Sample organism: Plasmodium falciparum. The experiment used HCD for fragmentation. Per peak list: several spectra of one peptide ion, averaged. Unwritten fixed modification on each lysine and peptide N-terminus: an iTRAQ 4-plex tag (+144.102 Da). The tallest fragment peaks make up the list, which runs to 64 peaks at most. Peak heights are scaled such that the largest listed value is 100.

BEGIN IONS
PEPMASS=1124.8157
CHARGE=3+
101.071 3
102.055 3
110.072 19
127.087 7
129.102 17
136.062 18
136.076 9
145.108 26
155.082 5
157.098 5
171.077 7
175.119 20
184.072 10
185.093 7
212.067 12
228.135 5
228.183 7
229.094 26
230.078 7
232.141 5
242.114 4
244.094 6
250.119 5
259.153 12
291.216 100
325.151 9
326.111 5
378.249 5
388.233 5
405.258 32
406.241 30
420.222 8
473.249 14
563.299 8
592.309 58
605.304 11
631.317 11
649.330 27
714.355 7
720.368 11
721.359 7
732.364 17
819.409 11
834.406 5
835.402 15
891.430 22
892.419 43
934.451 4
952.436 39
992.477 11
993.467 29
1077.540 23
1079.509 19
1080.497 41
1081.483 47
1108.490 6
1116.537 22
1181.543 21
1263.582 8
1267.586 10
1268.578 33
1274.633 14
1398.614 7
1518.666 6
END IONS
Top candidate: STSAASTSDEISGSEGPS(+79.97)TESTSTGNQGEDK, 0.35; else STSAASTSDEIS(+79.97)GSEGPSTESTSTGNQGEDK, 0.20; else STSAASTSDEISGSEGPST(+79.97)ESTSTGNQGEDK, 0.15; else STSAASTSDEISGS(+79.97)EGPSTESTSTGNQGEDK, 0.10
From protein: High molecular weight rhoptry protein 3 (RhopH3, Q8I395); Protein's organism: Plasmodium falciparum
Fragment annotation under the best match:
mz,ion
101.071,Q immonium
102.055,E immonium
127.087,int. GP-CO
145.108,intact tag
155.082,int. GP
232.141,b(1)
291.216,y(1)
388.233,y(2)-H2O
406.241,y(2)
420.222,b(3)
473.249,b(4)-H2O
592.309,y(4)
631.317,b(6)-H2O
649.330,b(6)
720.368,y(5)
732.364,b(7)-H2O
834.406,y(6)
891.430,y(7)
952.436,b(9)
992.477,y(8)
1079.509,y(9)
1081.483,b(10)
1263.582,b(12)-H2O
1267.586,y(11)